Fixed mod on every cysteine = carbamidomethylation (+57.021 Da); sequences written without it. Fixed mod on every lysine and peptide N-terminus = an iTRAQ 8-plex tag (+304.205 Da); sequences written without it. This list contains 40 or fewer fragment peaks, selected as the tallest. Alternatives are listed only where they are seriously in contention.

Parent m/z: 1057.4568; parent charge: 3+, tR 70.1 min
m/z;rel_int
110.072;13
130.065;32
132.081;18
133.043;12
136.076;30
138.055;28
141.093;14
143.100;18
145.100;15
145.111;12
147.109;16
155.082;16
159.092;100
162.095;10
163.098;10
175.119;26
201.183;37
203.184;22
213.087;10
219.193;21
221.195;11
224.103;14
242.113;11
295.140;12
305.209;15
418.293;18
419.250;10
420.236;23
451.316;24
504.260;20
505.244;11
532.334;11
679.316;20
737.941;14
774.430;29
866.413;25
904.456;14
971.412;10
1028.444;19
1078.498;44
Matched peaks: 175.119 -> y1 | 504.260 -> y4 | 866.413 -> y7 | 1078.498 -> y9 | 420.236 -> b1 | 679.316 -> b4 | 971.412 -> b6 | 1028.444 -> b7 | 224.103 -> int(PGS-18) | 242.113 -> int(PGS) | 133.043 -> immonium C(cam) | 136.076 -> immonium Y | 159.092 -> immonium W | 305.209 -> cleaved tag
First choice: DGSDYEGWCWPGSAGYPDFTNPTMR (highly likely)
Modifications: only the fixed ones | Chemical formula: C133[13C]7H192N35[15N]O45S2 | Calculated monoisotopic mass: 3169.3489 Da | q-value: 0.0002 | Neutral mass: 3169.349 Da | Residues the ladder does not order: G2-D4, Y5-E6, W8-Y16, P17-D18, F19-N21, P22-M24

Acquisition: Organism: Homo sapiens. The sample: material: uterosacral ligament connective tissue. The protease here was trypsin. The data come from Q Exactive.